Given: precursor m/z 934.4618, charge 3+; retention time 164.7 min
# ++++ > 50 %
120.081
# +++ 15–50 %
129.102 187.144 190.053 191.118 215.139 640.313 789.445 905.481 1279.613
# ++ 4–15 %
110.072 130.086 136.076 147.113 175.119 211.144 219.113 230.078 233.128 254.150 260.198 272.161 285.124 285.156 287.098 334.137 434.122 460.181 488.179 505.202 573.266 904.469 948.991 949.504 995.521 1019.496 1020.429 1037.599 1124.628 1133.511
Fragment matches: 120.08 = imm(F), 129.10 = y1-H2O+, 130.09 = y1-NH3+, 136.08 = imm(Y), 147.11 = y1+, 187.14 = int(LT-CO), 191.12 = a2+, 215.14 = int(LT), 219.11 = b2+, 230.08 = int(DN), 254.15 = int(GLT-H2O), 260.20 = y2+, 272.16 = int(GLT), 285.16 = int(NGI), 287.10 = int(DNG), 334.14 = b3+, 488.18 = b5-NH3+, 505.20 = b5+, 640.31 = y11++, 789.45 = y7+, 904.47 = y8+, 1019.50 = y9+, 1279.61 = y11+
Ranking:
1. FADNGIGLTLASGGTFPYDDGSKQEIK [0.90]
Calculated monoisotopic mass: 2800.3556 Da; Explained intensity: 67%; Protein: Cell migration-inducing and hyaluronan-binding protein (CEMIP, Q8WUJ3); Protein's organism: Homo sapiens; Precursor neutral mass: 2800.364 Da

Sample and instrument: The sample analysed here came from Homo sapiens. Sample conditions: material: primary fibroblasts; treatment: interleukin 1-beta; extract: cytoplasmic fraction; method: Q Exactive, data-dependent, label-free. Proteolysis was carried out with trypsin. Fragmentation method: HCD.